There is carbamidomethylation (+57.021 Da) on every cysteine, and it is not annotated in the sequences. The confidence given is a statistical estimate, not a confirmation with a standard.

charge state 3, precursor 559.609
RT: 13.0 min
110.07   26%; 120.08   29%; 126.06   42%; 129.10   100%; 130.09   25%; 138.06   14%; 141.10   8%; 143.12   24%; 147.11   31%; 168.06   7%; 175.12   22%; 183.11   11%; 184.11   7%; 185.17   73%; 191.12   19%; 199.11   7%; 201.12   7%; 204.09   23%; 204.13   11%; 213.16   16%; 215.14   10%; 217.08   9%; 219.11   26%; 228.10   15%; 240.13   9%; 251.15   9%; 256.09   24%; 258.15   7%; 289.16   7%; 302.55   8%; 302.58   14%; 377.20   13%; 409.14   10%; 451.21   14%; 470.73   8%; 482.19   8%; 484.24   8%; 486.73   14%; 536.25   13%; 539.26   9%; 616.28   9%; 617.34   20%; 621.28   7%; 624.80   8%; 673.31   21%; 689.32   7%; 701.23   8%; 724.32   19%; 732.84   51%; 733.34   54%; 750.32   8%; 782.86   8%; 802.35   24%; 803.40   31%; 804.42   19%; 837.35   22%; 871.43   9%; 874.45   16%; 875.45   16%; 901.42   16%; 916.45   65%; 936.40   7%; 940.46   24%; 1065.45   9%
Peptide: LVSEGNHHADSINQR
Estimated probability: 99%
Competing matches: none found
Elemental formula: C68H109N25O25
Monoisotopic mass: 1675.8026 Da
Intensity explained: 31%
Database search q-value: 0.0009
Taxon: Tenebrio molitor
Order not fixed by the main ion series: L1-V2, G5-N6, A9-D10, S11-Q14
Fragment annotation: imm H 110.07, y1 175.12, a2 185.17, b2 213.16, y8^2 470.73, y9^2 539.26, y11-NH3^2 616.28, y5 617.34, y11^2 624.80, y12^2 689.32, y13-NH3^2 724.32, y13^2 732.84, y13^2 13C 733.34, y7 803.40, y8 940.46

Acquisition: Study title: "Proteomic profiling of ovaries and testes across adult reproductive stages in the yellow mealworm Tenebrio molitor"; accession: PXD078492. Sample organism: Tenebrio molitor. Sample conditions: material: ovary; time: 1 days post-eclosion. The digest was prepared with trypsin. The measurements used Q Exactive HF as the mass spectrometer and HCD for fragmentation.